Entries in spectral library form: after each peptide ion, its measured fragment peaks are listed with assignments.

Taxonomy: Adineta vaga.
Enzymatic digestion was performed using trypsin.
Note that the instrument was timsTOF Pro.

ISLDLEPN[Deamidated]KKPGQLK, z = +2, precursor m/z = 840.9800
242.150	39	?
325.185	19	?
341.181	18	int(PN[Deamidated]K)
343.190	14	?
368.153	16	?
388.259	18	y3
401.214	20	?
427.179	17	?
429.238	34	b4
430.234	17	?
433.244	13	?
439.224	17	?
447.252	16	?
454.264	14	?
456.227	28	?
499.242	13	?
542.326	96	b5
558.279	50	?
605.808	34	?
626.864	24	y11²⁺
627.371	34	y11²⁺ 13C
637.816	21	?
638.331	46	?
653.348	39	b6-H2O
670.422	24	y6
671.328	26	?
671.365	54	b6
684.389	30	y12²⁺
721.400	14	?
721.848	38	?
730.349	14	?
732.306	13	?
740.942	23	?
741.422	32	?
744.861	19	?
753.350	21	?
753.366	25	?
756.837	17	?
757.367	34	?
765.826	14	?
767.926	43	b14²⁺
776.938	14	?
777.437	28	?
784.441	64	y14²⁺
785.570	17	?
797.338	14	?
798.520	48	y7
803.404	28	?
828.380	15	?
831.924	20	?
831.980	31	precursor-H2O²⁺
832.468	29	precursor-NH3²⁺
832.988	38	?
833.413	20	?
833.453	16	?
833.924	48	?
880.439	14	?
882.449	30	?
996.475	40	?
1010.599	100	y9
1109.548	29	?
1139.641	39	b10
1210.597	34	?
1442.687	14	?
Confidence: high

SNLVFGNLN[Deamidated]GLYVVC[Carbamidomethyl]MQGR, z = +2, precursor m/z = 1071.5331
304.119	7	?
315.167	20	b3
322.140	4	?
360.201	8	y3
381.214	4	?
414.235	16	b4
433.173	6	?
451.183	7	?
491.241	6	y4
496.241	12	?
502.194	7	?
510.219	4	?
520.208	15	?
528.278	5	?
533.311	6	a5
538.218	17	?
544.280	7	b5-NH3
545.264	8	?
561.303	6	b5
587.269	5	?
598.261	4	?
605.295	8	?
615.277	19	?
623.306	10	?
633.289	23	?
651.286	51	?
652.273	11	?
656.273	43	?
668.321	4	?
674.302	11	?
714.362	4	b7-H2O
715.351	7	?
716.338	4	?
732.369	9	b7
743.332	4	?
744.324	7	?
748.843	4	?
750.337	27	y6
761.346	20	?
769.353	34	?
779.356	38	?
828.431	11	b8-NH3
845.453	20	b8
849.409	13	y7
864.913	9	y15²⁺
872.382	7	?
880.406	8	?
882.439	21	?
890.388	22	?
908.397	57	?
956.939	12	?
1012.469	12	y8
1063.014	9	precursor-NH3²⁺
1064.982	18	?
1073.987	100	?
1081.546	4	?
1082.549	4	?
1083.549	6	?
1130.585	4	b11
1239.575	75	?
1297.603	9	y11
1298.605	10	y11 13C
1368.618	25	?
1496.677	11	?
Confidence: high